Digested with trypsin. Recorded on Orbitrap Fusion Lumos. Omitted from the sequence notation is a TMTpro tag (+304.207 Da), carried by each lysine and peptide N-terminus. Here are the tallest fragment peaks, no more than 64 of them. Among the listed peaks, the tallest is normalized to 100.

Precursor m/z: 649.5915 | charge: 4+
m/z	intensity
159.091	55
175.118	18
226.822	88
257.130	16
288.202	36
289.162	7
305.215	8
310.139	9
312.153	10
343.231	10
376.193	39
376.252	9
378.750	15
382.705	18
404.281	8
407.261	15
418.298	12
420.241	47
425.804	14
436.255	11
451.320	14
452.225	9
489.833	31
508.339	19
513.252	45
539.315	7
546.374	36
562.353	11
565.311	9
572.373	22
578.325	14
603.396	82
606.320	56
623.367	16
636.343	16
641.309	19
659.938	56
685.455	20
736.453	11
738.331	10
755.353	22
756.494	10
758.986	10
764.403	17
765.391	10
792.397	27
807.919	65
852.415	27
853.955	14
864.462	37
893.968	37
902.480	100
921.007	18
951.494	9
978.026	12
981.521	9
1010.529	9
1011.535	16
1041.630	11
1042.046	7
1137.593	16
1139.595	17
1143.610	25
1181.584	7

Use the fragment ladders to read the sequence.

The uncharged mass of the precursor at m/z 649.5915 (4+) is 2594.337 Da.

In the y series, reading runs from the C-terminus and begins at water plus a proton (19.018):
y1 175.118: +156.100 = R
y2 289.162: +114.044 = N
y3 376.193: +87.031 = S
y4 513.252: +137.059 = H
y5 641.309: +128.057 = Q
y6 755.353: +114.044 = N
y8 981.521: +226.168 = a gap consistent with L/I + L/I
The whole peptide (MH+) lies 1613.82 above the last y ion, matching a gap, not read here

b ions read from the N-terminal end; the starting point is a proton (1.007):
b1 420.241: +419.234 = D with the terminal +304.21
b2 606.320: +186.079 = W
b3 792.397: +186.077 = W

b 792.397 plus y 981.521 differs from the neutral mass plus two protons by 822.43 = a gap, not read here

Combined: DWW(822.43 Da)(226.168 Da)NQHSNR. These steps give only the mass of each gap.

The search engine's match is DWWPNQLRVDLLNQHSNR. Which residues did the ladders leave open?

- PNQLRVD: calculated 822.435, observed 822.43
- LL: calculated 226.168, observed 226.168
The whole peptide comes to 2594.343 Da, against 2594.337 measured.

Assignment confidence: 0.99
Fragment annotation: 159.091: imm W; 175.118: y1; 257.130: y4^2; 289.162: y2; 305.215: cleaved tag; 312.153: y5-18^2; 376.193: y3; 420.241: b1; 513.252: y4; 578.325: a2; 606.320: b2; 641.309: y5; 738.331: y6-17; 755.353: y6; 764.403: a3; 792.397: b3; 807.919: b10^2; 853.955: y14^2; 864.462: b11^2; 893.968: y15-17^2; 902.480: y15^2; 921.007: b12^2; 978.026: b13^2; 981.521: y8; 1042.046: b14^2